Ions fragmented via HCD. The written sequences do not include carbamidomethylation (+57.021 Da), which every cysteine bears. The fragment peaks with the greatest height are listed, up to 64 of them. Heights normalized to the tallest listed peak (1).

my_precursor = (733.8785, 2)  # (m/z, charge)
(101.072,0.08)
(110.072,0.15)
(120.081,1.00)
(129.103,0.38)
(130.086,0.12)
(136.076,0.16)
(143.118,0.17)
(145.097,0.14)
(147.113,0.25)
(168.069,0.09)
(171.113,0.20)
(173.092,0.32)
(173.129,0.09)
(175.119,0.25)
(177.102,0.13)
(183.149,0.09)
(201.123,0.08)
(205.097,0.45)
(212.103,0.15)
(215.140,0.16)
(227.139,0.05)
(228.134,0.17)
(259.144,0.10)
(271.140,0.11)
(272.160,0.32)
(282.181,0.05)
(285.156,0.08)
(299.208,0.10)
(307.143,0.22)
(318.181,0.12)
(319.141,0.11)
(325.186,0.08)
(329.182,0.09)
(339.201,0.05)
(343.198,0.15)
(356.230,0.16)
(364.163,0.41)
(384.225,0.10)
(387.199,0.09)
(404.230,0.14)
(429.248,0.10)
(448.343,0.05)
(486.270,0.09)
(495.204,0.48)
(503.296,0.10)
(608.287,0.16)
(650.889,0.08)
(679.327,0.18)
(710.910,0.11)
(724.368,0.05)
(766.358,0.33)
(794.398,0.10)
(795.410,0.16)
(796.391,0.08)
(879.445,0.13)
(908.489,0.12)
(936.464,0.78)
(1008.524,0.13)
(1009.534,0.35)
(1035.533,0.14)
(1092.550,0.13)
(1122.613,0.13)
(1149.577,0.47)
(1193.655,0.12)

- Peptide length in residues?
  15 amino acid residues.

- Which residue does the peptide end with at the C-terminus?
  K (lysine).

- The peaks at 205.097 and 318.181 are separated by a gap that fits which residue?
  A difference of 113.084 is observed; it matches leucine or isoleucine (L/I), residue mass 113.084.

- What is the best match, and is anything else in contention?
  FGLGGVGLSAIMGCK (0.99)

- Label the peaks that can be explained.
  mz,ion
147.113,y1
307.143,y2
364.163,y3
495.204,y4
608.287,y5
679.327,y6
766.358,y7
879.445,y8
936.464,y9
1035.533,y10
1092.550,y11
1149.577,y12
205.097,b2
318.181,b3
129.103,y1-H2O
130.086,y1-NH3
177.102,a2
143.118,internal-GL-CO
171.113,internal-GL
173.129,internal-LS-CO
201.123,internal-LS
228.134,internal-GLG
271.140,internal-GGVG
285.156,internal-GLGG
329.182,internal-GLSA
120.081,imm. F
Probably mixed in: TAVAITLACFGLAR, 2+, precursor 732.41. Ions: b2 173.092, y1 175.119, b3 272.160, b4 343.198, y7 794.398, y9 1008.524